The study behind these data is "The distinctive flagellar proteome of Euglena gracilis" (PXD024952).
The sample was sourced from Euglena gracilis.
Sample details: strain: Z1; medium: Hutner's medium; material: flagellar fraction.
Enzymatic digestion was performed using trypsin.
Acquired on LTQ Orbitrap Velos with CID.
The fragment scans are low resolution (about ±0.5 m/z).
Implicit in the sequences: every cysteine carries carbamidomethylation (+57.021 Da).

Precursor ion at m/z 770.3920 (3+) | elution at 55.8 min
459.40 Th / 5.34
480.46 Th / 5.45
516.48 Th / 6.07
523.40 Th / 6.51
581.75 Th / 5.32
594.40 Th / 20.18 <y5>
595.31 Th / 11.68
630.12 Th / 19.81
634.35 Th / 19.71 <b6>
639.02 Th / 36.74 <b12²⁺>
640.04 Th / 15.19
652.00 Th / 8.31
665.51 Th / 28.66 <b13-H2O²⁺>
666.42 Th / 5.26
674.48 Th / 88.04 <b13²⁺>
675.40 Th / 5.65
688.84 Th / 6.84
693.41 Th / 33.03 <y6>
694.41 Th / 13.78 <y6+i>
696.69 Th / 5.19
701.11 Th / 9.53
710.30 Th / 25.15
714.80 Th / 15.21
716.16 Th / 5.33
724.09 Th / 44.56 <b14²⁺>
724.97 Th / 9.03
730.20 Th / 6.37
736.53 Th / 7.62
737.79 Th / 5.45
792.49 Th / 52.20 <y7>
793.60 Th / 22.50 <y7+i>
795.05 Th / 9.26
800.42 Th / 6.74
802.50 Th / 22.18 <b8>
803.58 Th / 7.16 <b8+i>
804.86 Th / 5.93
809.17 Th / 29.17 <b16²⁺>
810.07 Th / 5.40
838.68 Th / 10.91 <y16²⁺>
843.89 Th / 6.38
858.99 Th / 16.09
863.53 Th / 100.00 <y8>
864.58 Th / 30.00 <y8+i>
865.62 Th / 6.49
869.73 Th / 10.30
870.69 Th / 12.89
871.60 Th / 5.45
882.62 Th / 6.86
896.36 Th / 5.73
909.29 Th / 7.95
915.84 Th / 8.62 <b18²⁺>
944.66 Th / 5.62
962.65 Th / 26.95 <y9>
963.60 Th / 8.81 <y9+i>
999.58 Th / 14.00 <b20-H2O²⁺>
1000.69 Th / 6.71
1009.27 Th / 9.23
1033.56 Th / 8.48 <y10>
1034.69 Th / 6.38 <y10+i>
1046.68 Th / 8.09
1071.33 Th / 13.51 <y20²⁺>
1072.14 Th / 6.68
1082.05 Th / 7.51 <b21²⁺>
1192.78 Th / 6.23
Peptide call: PATVQHPAPDFDAVAVVNGEFK - near certain
Mods: none
Formula: C105H157N27O32
Calculated mass: 2308.1488 Da
Precursor mass error: +2.3 ppm
Share of listed intensity explained: 66%
Protein: thioredoxin-dependent peroxiredoxin (prx1, W8VZ53)
Residues the ladder does not order: P1-A2, T3-H6, P7-A8, P9-D12, G19-F21